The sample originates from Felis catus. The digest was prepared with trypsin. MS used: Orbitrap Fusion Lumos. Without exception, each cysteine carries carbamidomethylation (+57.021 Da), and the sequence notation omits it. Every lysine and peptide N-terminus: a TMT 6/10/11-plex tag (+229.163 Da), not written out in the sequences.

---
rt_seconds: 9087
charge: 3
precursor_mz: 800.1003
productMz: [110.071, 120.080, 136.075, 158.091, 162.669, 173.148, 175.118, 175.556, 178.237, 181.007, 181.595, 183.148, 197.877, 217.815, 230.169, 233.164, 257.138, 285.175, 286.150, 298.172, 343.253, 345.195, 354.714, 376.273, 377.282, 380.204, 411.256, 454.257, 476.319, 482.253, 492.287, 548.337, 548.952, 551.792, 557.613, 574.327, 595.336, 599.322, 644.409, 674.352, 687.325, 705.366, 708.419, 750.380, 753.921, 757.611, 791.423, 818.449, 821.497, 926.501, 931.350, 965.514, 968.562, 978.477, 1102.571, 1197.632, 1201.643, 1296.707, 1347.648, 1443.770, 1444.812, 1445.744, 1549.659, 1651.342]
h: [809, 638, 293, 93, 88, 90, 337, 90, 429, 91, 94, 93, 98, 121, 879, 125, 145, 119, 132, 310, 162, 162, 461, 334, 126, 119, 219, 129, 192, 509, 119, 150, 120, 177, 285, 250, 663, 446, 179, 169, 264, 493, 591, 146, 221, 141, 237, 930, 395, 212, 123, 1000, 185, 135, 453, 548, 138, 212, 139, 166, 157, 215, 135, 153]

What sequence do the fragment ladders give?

A precursor at m/z 800.1003 with charge 3+ means a neutral mass of 2397.279 Da.

y series, reading in from the C-terminus, initial value water plus a proton (19.018):
y1 175.118: +156.100 = R
y? 574.327: +399.209 = unidentified residues
y? 705.366: +131.039 = M
y? 818.449: +113.083 = L/I
y? 965.514: +147.065 = F
y? 1102.571: +137.057 = H
y? 1201.643: +99.072 = V
Difference between MH+ and the last y ion: 1196.64 = unidentified residues

b ladder as read from the N-terminus, with a proton (1.007) as the base:
b1 345.195: +344.188 = D with the terminal +229.16
b2 482.253: +137.058 = H
b3 595.336: +113.083 = L/I
b4 708.419: +113.083 = L/I
b5 821.497: +113.078 = L/I
b6 968.562: +147.065 = F
b8 1197.632: +229.070 = a gap (could be D + N, in either order)
b9 1296.707: +99.075 = V

Combined: DHLLLF<gap 229.070>VHFLM<gap 399.209>R. These steps give only the mass of each gap. L = Leu or Ile.

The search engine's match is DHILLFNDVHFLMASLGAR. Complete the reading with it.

Gap 229.070 -> ND (229.070)
Gap 399.209 -> ASLGA (399.212)
Whole peptide: calculated 2397.283 Da, measured 2397.279.

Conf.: 99%
Ions assigned:
imm. H: 110.071
imm. F: 120.080
y1-NH3: 158.091
y1: 175.118
whole tag: 230.169
y3-NH3: 286.150
b3++: 298.172
b1: 345.195
b4++: 354.714
b5++: 411.256
a2: 454.257
b2: 482.253
y10++: 551.792
y6: 574.327
b3: 595.336
b8++: 599.322
y7: 705.366
b4: 708.419
y8: 818.449
b5: 821.497
y9: 965.514
b6: 968.562
y10: 1102.571
b8: 1197.632
y11: 1201.643
b9: 1296.707